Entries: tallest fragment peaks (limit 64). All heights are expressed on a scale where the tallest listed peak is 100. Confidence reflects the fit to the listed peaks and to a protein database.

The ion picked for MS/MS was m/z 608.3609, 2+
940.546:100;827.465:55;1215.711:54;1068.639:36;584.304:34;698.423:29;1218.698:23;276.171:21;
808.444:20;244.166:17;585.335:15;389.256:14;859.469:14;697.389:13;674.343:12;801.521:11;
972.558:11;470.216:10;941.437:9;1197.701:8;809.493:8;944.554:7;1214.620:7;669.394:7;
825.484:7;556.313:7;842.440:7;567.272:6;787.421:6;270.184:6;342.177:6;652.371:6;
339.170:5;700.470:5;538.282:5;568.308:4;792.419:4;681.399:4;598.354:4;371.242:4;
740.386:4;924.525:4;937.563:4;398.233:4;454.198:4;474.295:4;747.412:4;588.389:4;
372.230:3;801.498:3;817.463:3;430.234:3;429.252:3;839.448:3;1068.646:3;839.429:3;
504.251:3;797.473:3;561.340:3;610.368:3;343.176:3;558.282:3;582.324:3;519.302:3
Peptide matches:
#1 FKLEINNLPK	70%
#2 FKLELNNLPK	30%
I/L variants: identical fragment masses.
Precursor neutral mass: 1214.707 Da
Fragment assignments (best match): 244.166: y2 | 276.171: b2 | 342.177: INN internal | 371.242: b3-H2O | 372.230: b3-NH3 | 389.256: b3 | 430.234: b7^2 | 568.308: y5-NH3 | 585.335: y5 | 681.399: y6-NH3 | 698.423: y6 | 827.465: y7 | 842.440: b7-NH3 | 859.469: b7 | 940.546: y8 | 944.554: a8 | 972.558: b8 | 1068.639: y9 | 1215.711: parent

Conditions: Material from Adineta vaga was analysed. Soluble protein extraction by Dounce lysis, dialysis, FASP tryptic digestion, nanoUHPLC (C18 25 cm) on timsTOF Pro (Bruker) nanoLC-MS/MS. The sample: material: whole animal soluble protein extract. Cleaved with trypsin. Instrument used: timsTOF Pro.